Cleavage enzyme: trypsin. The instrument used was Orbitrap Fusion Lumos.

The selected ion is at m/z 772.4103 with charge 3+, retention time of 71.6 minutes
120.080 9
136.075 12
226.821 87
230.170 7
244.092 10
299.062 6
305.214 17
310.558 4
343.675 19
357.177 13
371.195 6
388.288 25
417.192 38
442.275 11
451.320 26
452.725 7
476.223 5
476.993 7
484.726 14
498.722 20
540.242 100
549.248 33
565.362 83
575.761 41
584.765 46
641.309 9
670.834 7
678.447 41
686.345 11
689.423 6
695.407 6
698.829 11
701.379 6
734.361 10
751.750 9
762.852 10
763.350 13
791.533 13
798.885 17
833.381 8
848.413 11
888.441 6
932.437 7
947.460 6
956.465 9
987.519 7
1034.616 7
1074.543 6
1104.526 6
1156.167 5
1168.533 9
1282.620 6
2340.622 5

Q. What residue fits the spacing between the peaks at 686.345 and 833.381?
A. They sit 147.036 apart, and that matches methionine (M) with oxidation (residue mass 147.035).

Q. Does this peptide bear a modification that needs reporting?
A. Yes, record a TMTpro tag on the N-terminus, oxidation on M4 and a TMTpro tag on K14.

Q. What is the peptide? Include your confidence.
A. [TMTpro]-HEDM[Oxidation]YTAINELINK[TMTpro]
How sure: very high

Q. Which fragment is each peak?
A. 136.075 = Y immonium | 244.092 = internal NE | 305.214 = cleaved tag | 343.675 = b3++ | 357.177 = internal INE | 417.192 = b4++ | 442.275 = b1 | 451.320 = y1 | 498.722 = b5++ | 540.242 = b6-H2O++ | 549.248 = b6++ | 565.362 = y2 | 575.761 = b7-H2O++ | 584.765 = b7++ | 641.309 = b8++ | 678.447 = y3 | 686.345 = b3 | 762.852 = b10++ | 763.350 = b10++ isotope | 791.533 = y4 | 833.381 = b4 | 1034.616 = y6 | 1104.526 = b7-CH4SO | 1168.533 = b7

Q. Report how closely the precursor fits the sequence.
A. Error in ppm: -1.4 (calculated m/z 772.4114).

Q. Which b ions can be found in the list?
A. b1, b3, b4, b5, b6, b7, b8 and b10.